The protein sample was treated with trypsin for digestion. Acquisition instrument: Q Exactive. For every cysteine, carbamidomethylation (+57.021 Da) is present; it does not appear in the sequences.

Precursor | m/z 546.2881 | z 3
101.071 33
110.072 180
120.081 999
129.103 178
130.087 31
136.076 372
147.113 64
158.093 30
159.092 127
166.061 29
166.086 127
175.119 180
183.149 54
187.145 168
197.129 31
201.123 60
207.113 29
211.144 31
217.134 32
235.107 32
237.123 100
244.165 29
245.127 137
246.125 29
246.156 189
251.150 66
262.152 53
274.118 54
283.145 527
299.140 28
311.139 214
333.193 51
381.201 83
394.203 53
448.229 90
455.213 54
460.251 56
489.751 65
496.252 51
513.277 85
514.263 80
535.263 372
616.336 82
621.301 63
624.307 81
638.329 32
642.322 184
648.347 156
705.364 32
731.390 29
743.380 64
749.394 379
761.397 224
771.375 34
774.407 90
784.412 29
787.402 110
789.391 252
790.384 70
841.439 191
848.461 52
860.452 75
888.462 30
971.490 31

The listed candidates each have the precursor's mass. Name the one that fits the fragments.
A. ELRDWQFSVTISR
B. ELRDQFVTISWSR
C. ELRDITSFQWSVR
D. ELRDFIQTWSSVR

ELRDQFVTISWSR, option B. Matched b and y ions per candidate: 3 for A, 11 for B, 2 for C and 3 for D.

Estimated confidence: 0.99
Fragment assignments:
- 120.08: immonium F
- 749.39: y6
- 535.26: y4
- 789.39: b6
- 761.40: a6
- 642.32: b5
- 175.12: y1
- 648.35: y5
- 245.13: y2-17
- 159.09: immonium W
- 448.23: y3
- 513.28: internal LRDQ
- 624.31: b5-18
- 514.26: b4
- 201.12: internal VT
- 274.12: internal SW
- 262.15: y2
- 848.46: y7
- 496.25: b4-18
- 771.38: b6-18
- 101.07: immonium Q
- 971.49: b8-18
- 158.09: y1-17
- 888.46: b7
- 731.39: y6-18
- 246.13: internal SW-28